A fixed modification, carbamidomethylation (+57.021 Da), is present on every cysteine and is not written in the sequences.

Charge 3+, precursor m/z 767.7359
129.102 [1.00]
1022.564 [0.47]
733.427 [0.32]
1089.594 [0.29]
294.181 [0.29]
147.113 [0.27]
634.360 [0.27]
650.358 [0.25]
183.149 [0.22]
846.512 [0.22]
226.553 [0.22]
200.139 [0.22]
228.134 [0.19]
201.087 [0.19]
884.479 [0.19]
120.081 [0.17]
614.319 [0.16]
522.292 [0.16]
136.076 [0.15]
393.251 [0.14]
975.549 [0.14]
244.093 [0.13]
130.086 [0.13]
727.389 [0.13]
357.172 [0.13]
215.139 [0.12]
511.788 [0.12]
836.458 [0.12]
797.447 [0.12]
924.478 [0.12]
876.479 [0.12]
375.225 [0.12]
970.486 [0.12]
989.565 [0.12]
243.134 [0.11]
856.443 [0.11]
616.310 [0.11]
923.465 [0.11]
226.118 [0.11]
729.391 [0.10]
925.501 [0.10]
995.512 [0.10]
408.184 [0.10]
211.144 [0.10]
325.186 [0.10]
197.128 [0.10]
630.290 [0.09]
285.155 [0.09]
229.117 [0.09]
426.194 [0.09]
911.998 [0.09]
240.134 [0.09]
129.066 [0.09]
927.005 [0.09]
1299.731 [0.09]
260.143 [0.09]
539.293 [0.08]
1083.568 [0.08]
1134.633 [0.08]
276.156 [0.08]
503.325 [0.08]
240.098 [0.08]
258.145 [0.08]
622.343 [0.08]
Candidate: ELNCIPPVVEQPQYNLIFK [99%]
Calculated monoisotopic mass: 2300.1875 Da; Cleavages seen: 8 of 18; Source protein: Oxidoreductase, aryl-alcohol dehydrogenase like protein (Ferpe_1012, H9UC78); Position in protein: 166-184; Neutral mass: 2300.186 Da; Residues whose order the peaks leave open: E1-L2, C4-I5, P6-V8, V9-Q11, P12-Q13, Y14-I17
Fragment annotation: y_1-H2O = 129.102, y_8 = 1022.564, y_2 = 294.181, y_1 = 147.113, y_15-NH3^2 = 884.479, F immonium = 120.081, int. PPVVE = 522.292, Y immonium = 136.076, int. PPVV = 393.251, y_1-NH3 = 130.086, b_3 = 357.172, a_2 = 215.139, y_8^2 = 511.788, y_14^2 = 836.458, y_6 = 797.447, b_2 = 243.134, int. PQYNL = 616.310, b_8 = 923.465, int. PQYNLI = 729.391, b_5 = 630.290, y_4-NH3 = 503.325

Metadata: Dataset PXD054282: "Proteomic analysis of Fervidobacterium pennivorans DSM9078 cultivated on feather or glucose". The sample is from Fervidobacterium pennivorans DSM 9078. Proteins were extracted by bead-beating, briefly run into SDS-PAGE as a single band, alkylated and digested with trypsin. Peptides were analysed on an Orbitrap Exploris 480 in data-dependent mode and quantified by spectral counting. Sample details: strain: DSM 9078; genome: CP003260. Proteolytic enzyme: trypsin. The instrument used was Orbitrap Exploris 480.